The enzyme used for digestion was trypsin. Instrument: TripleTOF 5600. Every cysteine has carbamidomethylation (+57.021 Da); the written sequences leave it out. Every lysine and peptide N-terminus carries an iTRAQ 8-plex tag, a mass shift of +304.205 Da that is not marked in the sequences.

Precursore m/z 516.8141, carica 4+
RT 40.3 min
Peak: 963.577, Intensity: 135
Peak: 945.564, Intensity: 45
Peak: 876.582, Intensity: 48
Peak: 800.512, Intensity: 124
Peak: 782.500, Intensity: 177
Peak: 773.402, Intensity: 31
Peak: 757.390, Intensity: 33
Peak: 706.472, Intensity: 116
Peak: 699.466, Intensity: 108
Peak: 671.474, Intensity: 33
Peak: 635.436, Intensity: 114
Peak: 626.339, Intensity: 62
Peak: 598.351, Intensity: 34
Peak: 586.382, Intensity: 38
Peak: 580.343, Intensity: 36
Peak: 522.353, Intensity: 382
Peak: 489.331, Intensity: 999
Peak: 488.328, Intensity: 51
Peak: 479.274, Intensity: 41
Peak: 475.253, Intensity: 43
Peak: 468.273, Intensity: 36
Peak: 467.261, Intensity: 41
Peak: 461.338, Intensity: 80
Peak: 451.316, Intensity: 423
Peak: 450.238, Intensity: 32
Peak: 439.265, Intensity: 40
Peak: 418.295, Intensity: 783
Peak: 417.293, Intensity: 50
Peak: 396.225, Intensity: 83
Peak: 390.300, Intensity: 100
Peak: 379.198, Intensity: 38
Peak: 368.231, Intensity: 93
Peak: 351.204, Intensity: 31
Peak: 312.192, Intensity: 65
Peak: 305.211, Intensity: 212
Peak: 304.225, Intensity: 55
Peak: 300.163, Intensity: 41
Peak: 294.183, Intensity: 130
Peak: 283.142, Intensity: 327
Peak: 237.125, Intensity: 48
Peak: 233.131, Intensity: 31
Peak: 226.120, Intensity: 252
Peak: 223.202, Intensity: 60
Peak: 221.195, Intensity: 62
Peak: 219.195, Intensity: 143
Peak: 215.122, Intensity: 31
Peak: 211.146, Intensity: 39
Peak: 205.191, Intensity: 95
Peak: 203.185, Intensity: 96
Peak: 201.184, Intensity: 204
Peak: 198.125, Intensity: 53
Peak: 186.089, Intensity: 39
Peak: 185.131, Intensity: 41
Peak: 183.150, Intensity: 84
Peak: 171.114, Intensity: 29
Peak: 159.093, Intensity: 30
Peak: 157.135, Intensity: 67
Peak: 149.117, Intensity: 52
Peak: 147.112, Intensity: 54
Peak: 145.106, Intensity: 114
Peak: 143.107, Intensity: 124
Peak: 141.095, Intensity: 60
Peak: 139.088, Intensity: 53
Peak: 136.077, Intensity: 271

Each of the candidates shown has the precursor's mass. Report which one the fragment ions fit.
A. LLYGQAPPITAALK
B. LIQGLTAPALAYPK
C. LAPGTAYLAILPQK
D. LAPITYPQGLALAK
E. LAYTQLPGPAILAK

LAPITYPQGLALAK, candidate D. Matched ions (b and y): 4 for A, 2 for B, 4 for C, 11 for D and 5 for E.

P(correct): 90%
Peak assignments: {"136.077": "immonium Y", "171.114": "GL internal", "226.120": "PQ internal", "305.211": "tag ion", "312.192": "PIT internal", "390.300": "a1", "396.225": "PQGL internal", "418.295": "b1", "451.316": "y1", "461.338": "a2", "467.261": "PQGLA internal", "475.253": "PITY internal", "489.331": "b2", "522.353": "y2", "580.343": "PQGLAL internal", "586.382": "b3", "635.436": "y3", "671.474": "a4", "699.466": "b4", "706.472": "y4", "782.500": "b5-H2O", "800.512": "b5", "876.582": "y6", "945.564": "b6-H2O", "963.577": "b6"}